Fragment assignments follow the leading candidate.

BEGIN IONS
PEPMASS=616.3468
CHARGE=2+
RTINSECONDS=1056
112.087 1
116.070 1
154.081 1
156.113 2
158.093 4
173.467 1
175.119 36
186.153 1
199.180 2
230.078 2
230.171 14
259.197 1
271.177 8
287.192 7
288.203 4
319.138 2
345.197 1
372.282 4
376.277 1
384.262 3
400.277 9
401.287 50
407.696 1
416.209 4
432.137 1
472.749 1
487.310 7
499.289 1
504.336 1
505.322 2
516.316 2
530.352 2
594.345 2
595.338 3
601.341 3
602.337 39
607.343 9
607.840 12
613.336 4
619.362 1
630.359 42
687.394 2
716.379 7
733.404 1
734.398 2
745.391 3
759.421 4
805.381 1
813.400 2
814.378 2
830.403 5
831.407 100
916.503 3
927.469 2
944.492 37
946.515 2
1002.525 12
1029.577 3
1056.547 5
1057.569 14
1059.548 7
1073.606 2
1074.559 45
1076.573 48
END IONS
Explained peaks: imm. R-17 112.09 | y1-17 158.09 | y1 175.12 | int(DN) 230.08 | intact tag 230.17 | a1 259.20 | y2-17 271.18 | b1 287.19 | y2 288.20 | a2 372.28 | y3-17 384.26 | b2 400.28 | y3 401.29 | int(SDND) 432.14 | b3 487.31 | y4-17 499.29 | y4 516.32 | b4 602.34 | p-18^2+ 607.34 | p-17^2+ 607.84 | y5-17 613.34 | y5 630.36 | b5 716.38 | y6 745.39 | b6-18 813.40 | b6-17 814.38 | b6 831.41 | b7-17 927.47 | b7 944.49 | a8 1029.58 | b8 1057.57
Rank 1: [+229.1629]-GLSDNDLIR
Estimated confidence: 0.99
Other contenders: none found
PTMs: a TMT 6/10/11-plex tag on the N-terminus | Calculated monoisotopic mass: 1230.6771 Da | Error: +1.6 ppm | Cleavages seen: 8 of 8 | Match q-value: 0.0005 | Species: Chlamydomonas reinhardtii

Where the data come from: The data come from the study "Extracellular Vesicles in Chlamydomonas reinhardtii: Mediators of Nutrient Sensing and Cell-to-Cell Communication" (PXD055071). Source species: Chlamydomonas reinhardtii. Experimental condition: material: extracellular vesicles from culture medium. The enzyme used for digestion was trypsin. MS2 spectra: HCD, acquired on Orbitrap Fusion.